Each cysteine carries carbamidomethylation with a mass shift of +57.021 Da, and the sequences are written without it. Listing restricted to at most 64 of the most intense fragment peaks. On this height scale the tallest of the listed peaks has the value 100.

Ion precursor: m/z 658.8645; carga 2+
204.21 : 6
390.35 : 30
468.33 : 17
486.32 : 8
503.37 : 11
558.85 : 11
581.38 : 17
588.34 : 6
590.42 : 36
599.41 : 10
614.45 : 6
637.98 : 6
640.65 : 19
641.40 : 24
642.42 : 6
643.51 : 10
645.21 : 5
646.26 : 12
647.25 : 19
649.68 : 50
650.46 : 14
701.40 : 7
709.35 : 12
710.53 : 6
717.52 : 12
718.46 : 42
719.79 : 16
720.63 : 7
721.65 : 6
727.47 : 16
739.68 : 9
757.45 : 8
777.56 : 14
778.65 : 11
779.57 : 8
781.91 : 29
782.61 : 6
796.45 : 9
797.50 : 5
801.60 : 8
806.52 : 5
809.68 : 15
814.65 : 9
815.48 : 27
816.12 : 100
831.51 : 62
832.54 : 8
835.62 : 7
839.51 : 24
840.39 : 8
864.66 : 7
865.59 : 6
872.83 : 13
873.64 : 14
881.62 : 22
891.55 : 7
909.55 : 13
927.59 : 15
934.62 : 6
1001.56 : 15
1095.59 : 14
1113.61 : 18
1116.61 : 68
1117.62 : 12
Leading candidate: TVDGLLQSLWGK
Confidence in the match: 99%
Competing matches: none close
Modifications: none; Formula: C60H97N15O18; Monoisotopic mass: 1315.7136 Da; Error: +0.6 ppm; Explained intensity: 49%; Cleavages seen: 8 of 11; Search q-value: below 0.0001; Source protein: Torsin-1A-interacting protein 1/2 AAA+ activator domain-containing protein (CGI_10018932, K1Q486); Taxon: Magallana gigas; Precursor neutral mass: 1315.714 Da
Annotated peaks:
m/z 204.21: y2
m/z 390.35: y3
m/z 468.33: b5-18
m/z 486.32: b5
m/z 503.37: y4
m/z 558.85: y10^2+
m/z 581.38: b6-18
m/z 590.42: y5
m/z 599.41: b6
m/z 649.68: precursor-18^2+
m/z 701.40: y6-17
m/z 709.35: b7-18
m/z 718.46: y6
m/z 727.47: b7
m/z 796.45: b8-18
m/z 831.51: y7
m/z 832.54: y7 iso1
m/z 909.55: b9-18
m/z 927.59: b9
m/z 1001.56: y9
m/z 1095.59: b10-18
m/z 1113.61: b10
m/z 1116.61: y10
m/z 1117.62: y10 iso1

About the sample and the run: Sample origin: Magallana gigas. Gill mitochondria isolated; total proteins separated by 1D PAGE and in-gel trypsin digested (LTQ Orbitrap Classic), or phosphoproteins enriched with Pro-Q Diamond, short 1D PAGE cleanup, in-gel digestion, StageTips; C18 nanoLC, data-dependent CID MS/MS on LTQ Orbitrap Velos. Conditions of this sample: material: gill mitochondria; extract: phosphoprotein-enriched mitochondrial proteins. The proteins underwent trypsin digestion. Expect fragment mass errors of up to 0.5 m/z.